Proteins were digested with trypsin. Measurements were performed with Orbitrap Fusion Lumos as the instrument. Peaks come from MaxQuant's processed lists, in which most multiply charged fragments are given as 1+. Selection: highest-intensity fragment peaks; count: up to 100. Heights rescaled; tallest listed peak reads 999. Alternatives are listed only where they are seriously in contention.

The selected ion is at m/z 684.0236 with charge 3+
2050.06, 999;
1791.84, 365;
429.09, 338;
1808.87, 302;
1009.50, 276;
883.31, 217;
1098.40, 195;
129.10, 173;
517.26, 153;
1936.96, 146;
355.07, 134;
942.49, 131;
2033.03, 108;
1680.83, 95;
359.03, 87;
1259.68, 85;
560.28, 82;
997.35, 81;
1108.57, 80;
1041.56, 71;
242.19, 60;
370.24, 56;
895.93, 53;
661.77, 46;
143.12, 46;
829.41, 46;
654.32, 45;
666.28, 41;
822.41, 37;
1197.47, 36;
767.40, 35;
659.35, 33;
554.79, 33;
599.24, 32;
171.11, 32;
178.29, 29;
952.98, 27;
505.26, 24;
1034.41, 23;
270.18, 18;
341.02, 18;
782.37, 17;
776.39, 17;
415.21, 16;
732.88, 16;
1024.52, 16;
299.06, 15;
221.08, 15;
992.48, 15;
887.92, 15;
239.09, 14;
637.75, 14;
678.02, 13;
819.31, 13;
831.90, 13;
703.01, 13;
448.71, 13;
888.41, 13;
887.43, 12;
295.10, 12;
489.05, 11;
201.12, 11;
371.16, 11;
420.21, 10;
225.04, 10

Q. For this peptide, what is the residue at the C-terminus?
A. Lysine (K)

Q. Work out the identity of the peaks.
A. 420.21 is y4 | 517.26 is y5 +P | 654.32 is y6 +H | 448.71 is y8 2+ +NQ | 1009.50 is y9 +L | 505.26 is y9 2+ | 1108.57 is y10 +V | 554.79 is y10 2+ | 732.88 is y13 2+ +DQL | 776.39 is y14 2+ +S | 1680.83 is y15 +E | 1808.87 is y16 +Q | 1936.96 is y17 +K | 242.19 is b2 +LK | 370.24 is b3 +Q | 829.41 is b7 | 415.21 is b7 2+ | 942.49 is b8 +L | 1041.56 is b9 +V | 767.40 is b13 2+ | 129.10 is y1-H2O | 992.48 is y9-NH3 | 1791.84 is y16-NH3 | 895.93 is y16-H2O 2+ | 1024.52 is b9-NH3 | 678.02 is parent-H2O 3+ | 2050.06 is parent | 371.16 is int PASD

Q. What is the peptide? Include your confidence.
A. LKQESDQLVLNQHPASDK (0.99)

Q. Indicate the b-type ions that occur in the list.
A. b2, b3, b7, b8, b9 and b13.

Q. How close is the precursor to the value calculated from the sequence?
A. The expected m/z is 684.0236, making the error -0.1 ppm.

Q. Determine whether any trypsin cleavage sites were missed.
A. 1 (after K2).

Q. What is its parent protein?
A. Desmoplakin (Dsp, E9Q557), residues 341 to 358.